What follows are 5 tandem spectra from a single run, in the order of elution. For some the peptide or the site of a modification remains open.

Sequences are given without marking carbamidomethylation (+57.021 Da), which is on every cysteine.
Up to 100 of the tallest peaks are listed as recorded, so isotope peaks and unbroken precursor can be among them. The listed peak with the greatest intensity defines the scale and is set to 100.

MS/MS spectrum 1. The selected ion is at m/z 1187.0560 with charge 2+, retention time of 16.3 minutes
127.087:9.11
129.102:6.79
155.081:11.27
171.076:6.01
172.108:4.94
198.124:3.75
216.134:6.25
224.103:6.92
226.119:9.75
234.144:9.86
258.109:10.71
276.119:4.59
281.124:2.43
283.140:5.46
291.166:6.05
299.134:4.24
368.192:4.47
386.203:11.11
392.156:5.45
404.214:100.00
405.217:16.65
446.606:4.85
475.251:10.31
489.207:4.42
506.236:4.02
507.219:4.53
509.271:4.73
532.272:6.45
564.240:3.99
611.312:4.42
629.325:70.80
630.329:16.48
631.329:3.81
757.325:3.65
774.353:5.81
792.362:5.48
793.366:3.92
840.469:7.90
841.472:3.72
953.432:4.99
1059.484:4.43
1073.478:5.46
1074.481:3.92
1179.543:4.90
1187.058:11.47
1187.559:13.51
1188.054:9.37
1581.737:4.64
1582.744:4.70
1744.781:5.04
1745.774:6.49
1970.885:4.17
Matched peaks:
y2 234.144
y3 291.166
y4 404.214
y5 475.251
y6 532.272
y7 629.325
y12 1073.478
y17 1581.737
b2 155.081
b4 299.134
b10 792.362
b13 1059.484
b20 1744.781
y1-H2O 129.102
y2-H2O 216.134
y4-H2O 386.203
y7-H2O 611.312
b3-H2O 224.103
b4-H2O 281.124
b6-H2O 506.236
b6-NH3 507.219
b7-NH3 564.240
b10-H2O 774.353
a2 127.087
p++ 1187.058
internal-P(ox)G 171.076
internal-PQ-CO 198.124
internal-PQ 226.119
internal-P(ox)GS 258.109
internal-GPQ 283.140
internal-PP(ox)GP(ox)K 509.271
y4 iso1 405.217
y7 iso1 630.329
y7 iso2 631.329
b10 iso1 793.366
y12 iso1 1074.481
p++ iso1 1187.559
p++ iso2 1188.054
y17 iso1 1582.744
b20 iso1 1745.774
Hits: {"GPSGPQGPGGPP(ox)GP(ox)KGNSGEPGAP(ox)GSK": 0.30, "GPSGPQGPGGP(ox)P(ox)GPKGNSGEPGAP(ox)GSK": 0.05}
The peaks do not settle the modification site.

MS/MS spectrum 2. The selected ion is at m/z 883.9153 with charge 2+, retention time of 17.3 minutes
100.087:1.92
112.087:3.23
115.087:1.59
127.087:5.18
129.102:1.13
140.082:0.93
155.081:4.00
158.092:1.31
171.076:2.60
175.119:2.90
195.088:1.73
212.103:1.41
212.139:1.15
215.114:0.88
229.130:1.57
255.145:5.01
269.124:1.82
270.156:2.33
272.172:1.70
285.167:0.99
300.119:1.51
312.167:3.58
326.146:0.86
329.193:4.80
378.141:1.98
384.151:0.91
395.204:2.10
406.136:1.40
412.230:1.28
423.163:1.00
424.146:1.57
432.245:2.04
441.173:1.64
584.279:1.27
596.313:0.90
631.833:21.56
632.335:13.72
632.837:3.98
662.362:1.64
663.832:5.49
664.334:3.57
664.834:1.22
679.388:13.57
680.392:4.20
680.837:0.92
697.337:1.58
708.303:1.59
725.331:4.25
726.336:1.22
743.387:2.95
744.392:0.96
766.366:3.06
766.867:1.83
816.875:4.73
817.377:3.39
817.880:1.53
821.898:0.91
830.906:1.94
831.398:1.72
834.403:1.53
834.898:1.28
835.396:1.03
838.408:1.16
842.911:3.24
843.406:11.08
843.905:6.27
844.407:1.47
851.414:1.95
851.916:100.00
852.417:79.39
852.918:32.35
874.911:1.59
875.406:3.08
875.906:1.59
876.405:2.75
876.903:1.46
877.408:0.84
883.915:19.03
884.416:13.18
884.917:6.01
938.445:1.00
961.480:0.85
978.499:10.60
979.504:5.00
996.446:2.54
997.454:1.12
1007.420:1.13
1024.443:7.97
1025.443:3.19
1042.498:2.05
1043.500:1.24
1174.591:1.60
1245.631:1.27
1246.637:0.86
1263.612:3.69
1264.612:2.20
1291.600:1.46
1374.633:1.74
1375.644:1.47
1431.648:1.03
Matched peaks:
y1 175.119
y2 272.172
y3 329.193
y7 743.387
y10 1042.498
y13++ 663.832
b2 155.081
b3 269.124
b4 326.146
b5 441.173
b8 725.331
b11 1024.443
y1-NH3 158.092
y2-NH3 255.145
y3-NH3 312.167
b5-H2O 423.163
b5-NH3 424.146
b8-NH3 708.303
b11-NH3 1007.420
a2 127.087
a8 697.337
a11 996.446
p-H2O++ 874.911
p-NH3++ 875.406
p++ 883.915
internal-AGR 285.167
internal-P(ox)GE 300.119
internal-PNGD 384.151
imm. R-NH3 112.087
y13++ iso1 664.334
y13++ iso2 664.834
b8 iso1 726.336
y7 iso1 744.392
p-NH3++ iso1 875.906
p-NH3++ iso2 876.405
p-NH3++ iso3 876.903
p++ iso1 884.416
p++ iso2 884.917
a11 iso1 997.454
b11 iso1 1025.443
y10 iso1 1043.500
Hits: {"GPNGDAGRP(ox)GEP(ox)GLMGPR": 0.45, "GPNGDAGRP(ox)GEPGLM(ox)GPR": 0.30}
The peaks do not settle the modification site.

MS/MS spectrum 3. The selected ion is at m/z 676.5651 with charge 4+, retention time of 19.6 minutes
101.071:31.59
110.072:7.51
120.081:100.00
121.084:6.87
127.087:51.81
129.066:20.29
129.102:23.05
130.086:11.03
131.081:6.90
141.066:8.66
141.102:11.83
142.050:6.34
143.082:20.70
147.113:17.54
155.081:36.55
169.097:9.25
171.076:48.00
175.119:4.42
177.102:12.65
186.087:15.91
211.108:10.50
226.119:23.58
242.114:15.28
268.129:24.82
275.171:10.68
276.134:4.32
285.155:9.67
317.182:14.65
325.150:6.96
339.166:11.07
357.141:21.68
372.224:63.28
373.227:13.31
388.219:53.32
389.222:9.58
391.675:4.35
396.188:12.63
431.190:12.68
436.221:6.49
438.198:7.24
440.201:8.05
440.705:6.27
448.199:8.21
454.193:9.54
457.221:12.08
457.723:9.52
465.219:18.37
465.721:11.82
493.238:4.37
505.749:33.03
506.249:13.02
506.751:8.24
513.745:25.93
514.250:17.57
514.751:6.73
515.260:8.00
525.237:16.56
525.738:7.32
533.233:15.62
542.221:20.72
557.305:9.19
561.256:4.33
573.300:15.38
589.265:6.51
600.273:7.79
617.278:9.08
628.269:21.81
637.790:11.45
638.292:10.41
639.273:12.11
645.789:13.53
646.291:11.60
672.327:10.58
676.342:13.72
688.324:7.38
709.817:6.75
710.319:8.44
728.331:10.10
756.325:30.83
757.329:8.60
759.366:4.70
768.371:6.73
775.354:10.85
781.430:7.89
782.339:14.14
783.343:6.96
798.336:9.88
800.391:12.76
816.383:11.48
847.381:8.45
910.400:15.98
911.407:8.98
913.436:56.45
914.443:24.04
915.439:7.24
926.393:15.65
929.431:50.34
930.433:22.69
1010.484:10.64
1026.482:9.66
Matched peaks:
y1 147.113
y3 275.171
y4 388.219
y6 573.300
y7 688.324
y8 759.366
y9 816.383
y10 929.431
y10++ 465.219
y11 1026.482
y11++ 513.745
b2 129.066
b3 242.114
b8 756.325
b10 910.400
b13++ 589.265
b14++ 637.790
b17++ 775.354
y1-H2O 129.102
y1-NH3 130.086
a2 101.071
a8 728.331
internal-GPA 226.119
internal-GPP(ox) 268.129
internal-AGF 276.134
internal-GPP(ox)G 325.150
internal-P(ox)GPA 339.166
internal-AP(ox)GD 357.141
internal-P(ox)GPAG 396.188
internal-PP(ox)GPA 436.221
internal-PP(ox)GAD 454.193
internal-PP(ox)GPAG 493.238
internal-P(ox)GADGQ 542.221
internal-P(ox)GDRGE 628.269
imm. F 120.081
imm. F iso1 121.084
y4 iso1 389.222
y10++ iso1 465.721
y11++ iso1 514.250
y11++ iso2 514.751
b14++ iso1 638.292
b8 iso1 757.329
b10 iso1 911.407
y10 iso1 930.433
Hits: {"GAP(ox)GDRGEPGPP(ox)GPAGFAGPP(ox)GADGQP(ox)GAK": 0.25, "GAP(ox)GDRGEP(ox)GPPGPAGFAGPP(ox)GADGQP(ox)GAK": 0.20, "GAP(ox)GDRGEP(ox)GPP(ox)GPAGFAGPPGADGQP(ox)GAK": 0.10, "GAP(ox)GDRGEPGPP(ox)GP(ox)AGFAGPPGADGQP(ox)GAK": 0.05}
The peaks do not settle the modification site.

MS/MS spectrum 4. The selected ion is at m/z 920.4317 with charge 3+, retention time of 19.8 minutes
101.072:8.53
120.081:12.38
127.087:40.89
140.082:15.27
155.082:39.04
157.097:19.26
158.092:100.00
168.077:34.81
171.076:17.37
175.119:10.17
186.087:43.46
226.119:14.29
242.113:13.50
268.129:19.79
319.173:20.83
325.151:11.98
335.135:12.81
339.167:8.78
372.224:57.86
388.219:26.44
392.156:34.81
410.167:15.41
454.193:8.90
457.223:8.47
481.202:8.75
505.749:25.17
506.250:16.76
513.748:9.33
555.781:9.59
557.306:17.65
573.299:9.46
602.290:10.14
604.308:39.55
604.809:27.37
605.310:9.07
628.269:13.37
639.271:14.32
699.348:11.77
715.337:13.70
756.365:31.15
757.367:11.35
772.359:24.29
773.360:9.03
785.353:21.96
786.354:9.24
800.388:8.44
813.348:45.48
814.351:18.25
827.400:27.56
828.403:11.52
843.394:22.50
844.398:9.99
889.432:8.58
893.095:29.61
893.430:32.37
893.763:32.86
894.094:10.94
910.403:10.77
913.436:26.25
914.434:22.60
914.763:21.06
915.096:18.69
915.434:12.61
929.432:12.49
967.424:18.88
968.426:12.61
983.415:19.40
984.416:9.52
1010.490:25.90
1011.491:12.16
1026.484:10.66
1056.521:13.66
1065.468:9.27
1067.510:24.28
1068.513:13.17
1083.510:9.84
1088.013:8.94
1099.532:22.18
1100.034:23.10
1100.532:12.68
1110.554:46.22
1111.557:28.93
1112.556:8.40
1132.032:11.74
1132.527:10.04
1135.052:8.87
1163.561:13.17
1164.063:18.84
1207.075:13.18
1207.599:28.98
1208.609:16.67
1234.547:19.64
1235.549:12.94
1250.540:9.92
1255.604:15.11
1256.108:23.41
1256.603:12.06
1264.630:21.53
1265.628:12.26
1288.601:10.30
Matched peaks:
y1 175.119
y3 319.173
y6 602.290
y7 699.348
y8 756.365
y9 827.400
y12 1110.554
y12++ 555.781
y13 1207.599
y13++ 604.308
y14 1264.630
y23++ 1088.013
b2 186.087
b20++ 910.403
b2-H2O 168.077
b5-NH3 410.167
b6-NH3 481.202
b11-NH3 967.424
b14-NH3 1250.540
a1 101.072
a2 158.092
internal-AGP 226.119
internal-GPS 242.113
internal-P(ox)GP 268.129
internal-GPP(ox)G 325.151
y13++ iso1 604.809
y13++ iso2 605.310
y8 iso1 757.367
y9 iso1 828.403
b11-NH3 iso1 968.426
y12 iso1 1111.557
y12 iso2 1112.556
y13 iso1 1208.609
y14 iso1 1265.628
Hits: {"QGPSGASGERGP(ox)P(ox)GPMGPP(ox)GLAGPPGESGR": 0.25, "QGPSGASGERGPP(ox)GP(ox)MGPP(ox)GLAGPPGESGR": 0.25, "QGPSGASGERGPP(ox)GPM(ox)GPP(ox)GLAGPPGESGR": 0.20}
The peaks do not settle the modification site.

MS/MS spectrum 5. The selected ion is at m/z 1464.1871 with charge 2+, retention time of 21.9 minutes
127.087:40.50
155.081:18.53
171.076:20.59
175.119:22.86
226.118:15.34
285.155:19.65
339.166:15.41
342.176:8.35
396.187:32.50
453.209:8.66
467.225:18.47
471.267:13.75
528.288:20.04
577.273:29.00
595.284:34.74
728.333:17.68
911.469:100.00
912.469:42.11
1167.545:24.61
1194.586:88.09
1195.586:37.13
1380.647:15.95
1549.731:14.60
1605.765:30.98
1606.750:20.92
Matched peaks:
y1 175.119
y5 471.267
y6 528.288
y10 911.469
y13 1194.586
y15 1380.647
y18 1605.765
b2 155.081
b5 396.187
b6 467.225
b8 595.284
b8-H2O 577.273
a2 127.087
internal-P(ox)G 171.076
internal-PQ 226.118
internal-PP(ox)GA 339.166
internal-P(ox)GPQG 453.209
y10 iso1 912.469
y13 iso1 1195.586
Hits: {"GPP(ox)GAAGAP(ox)GPQGFQGPAGEPGEPGQTGPAGAR": 0.35}

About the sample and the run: Source organism: Homo sapiens. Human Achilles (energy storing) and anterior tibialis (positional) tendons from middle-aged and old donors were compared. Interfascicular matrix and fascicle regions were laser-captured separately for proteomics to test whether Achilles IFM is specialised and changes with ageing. The sample: material: anterior tibialis tendon; extract: fascicle (laser capture). Proteins were proteolysed with trypsin. Mass spectrometer used: Q Exactive.